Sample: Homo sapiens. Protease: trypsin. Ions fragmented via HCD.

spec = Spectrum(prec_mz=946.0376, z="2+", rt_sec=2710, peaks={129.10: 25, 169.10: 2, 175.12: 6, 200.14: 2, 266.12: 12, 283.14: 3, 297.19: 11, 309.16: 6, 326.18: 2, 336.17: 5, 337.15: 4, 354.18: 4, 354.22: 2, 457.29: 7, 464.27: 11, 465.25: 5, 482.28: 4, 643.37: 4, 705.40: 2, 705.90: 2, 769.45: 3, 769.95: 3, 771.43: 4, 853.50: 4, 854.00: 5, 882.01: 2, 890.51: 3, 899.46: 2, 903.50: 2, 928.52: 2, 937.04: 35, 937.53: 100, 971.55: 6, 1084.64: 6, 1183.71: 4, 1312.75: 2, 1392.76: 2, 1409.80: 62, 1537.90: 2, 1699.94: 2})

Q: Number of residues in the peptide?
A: It has 17 residues.

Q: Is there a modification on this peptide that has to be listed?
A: No, none to report.

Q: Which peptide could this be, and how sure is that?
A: {"QGPAKPEVLSIQWPGKR": "99%"}

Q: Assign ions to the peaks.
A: y1 +R at 175.12, y4 +PGK at 457.29, y5 +W at 643.37, y6 +Q at 771.43, y8 +SI at 971.55, y9 +L at 1084.64, y10 +V at 1183.71, y11 +E at 1312.75, y12 +P at 1409.80, y12²⁺ at 705.40, y13 +K at 1537.90, y13²⁺ at 769.45, y15²⁺ +PA at 853.50, y16²⁺ +G at 882.01, b3 +QGP at 283.14, b4 +A at 354.18, b5 +K at 482.28, b3-NH3 at 266.12, b4-H2O at 336.17, b4-NH3 at 337.15, b5-H2O at 464.27, b5-NH3 at 465.25, b9-NH3 at 903.50, b16-NH3 at 1699.94, a4 at 326.18, prec-H2O²⁺ at 937.04, prec-NH3²⁺ at 937.53, internal PA at 169.10, internal AK at 200.14, internal PAK at 297.19, internal GPAK at 354.22, y12²⁺ 13C at 705.90, y13²⁺ 13C at 769.95, y15²⁺ 13C at 854.00